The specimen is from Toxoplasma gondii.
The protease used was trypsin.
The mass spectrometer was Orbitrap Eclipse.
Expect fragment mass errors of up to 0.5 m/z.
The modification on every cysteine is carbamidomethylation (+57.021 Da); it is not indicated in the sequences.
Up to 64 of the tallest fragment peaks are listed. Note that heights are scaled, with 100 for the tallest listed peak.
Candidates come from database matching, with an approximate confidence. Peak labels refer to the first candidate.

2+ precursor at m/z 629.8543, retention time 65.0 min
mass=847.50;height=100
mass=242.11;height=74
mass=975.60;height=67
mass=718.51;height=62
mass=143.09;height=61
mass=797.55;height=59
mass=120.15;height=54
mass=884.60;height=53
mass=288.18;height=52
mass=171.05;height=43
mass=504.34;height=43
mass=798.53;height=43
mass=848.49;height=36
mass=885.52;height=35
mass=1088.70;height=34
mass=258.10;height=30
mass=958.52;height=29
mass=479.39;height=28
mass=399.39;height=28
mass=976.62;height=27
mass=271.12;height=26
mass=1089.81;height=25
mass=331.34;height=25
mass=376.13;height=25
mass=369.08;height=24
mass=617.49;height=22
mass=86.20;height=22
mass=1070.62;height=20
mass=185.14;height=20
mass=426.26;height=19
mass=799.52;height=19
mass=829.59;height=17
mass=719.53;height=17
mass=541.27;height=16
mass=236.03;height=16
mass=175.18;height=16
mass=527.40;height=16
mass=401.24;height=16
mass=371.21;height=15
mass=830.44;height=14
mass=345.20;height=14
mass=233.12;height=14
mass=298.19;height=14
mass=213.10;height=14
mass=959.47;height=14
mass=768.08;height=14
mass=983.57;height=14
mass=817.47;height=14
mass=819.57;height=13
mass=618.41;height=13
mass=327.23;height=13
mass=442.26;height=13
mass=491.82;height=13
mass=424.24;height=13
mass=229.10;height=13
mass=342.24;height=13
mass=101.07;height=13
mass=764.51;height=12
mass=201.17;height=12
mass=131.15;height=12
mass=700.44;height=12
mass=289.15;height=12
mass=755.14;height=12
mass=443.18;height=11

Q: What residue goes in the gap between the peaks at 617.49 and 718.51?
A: A gap of 101.02 fits threonine (T), residue mass 101.05.

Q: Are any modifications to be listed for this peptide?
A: None to report.

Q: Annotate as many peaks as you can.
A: y1 = 175.18; y2 = 288.18; y4 = 504.34; y5 = 617.49; y6 = 718.51; y7 = 847.50; y8 = 975.60; y9 = 1088.70; b2 = 171.05; b5 = 541.27; y6-H2O = 700.44; y8-NH3 = 958.52; y9-H2O = 1070.62; a2 = 143.09; imm(L/I) = 86.20; y6 isotope = 719.53; y7 isotope = 848.49; y8-NH3 isotope = 959.47; y8 isotope = 976.62; y9 isotope = 1089.81

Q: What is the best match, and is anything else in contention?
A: AVLQETLSELR
Estimated confidence: 99%

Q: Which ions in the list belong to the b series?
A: b2 and b5.

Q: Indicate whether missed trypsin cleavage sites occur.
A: Count: 0.

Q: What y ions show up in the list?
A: y1, y2, y4, y5, y6, y7, y8 and y9.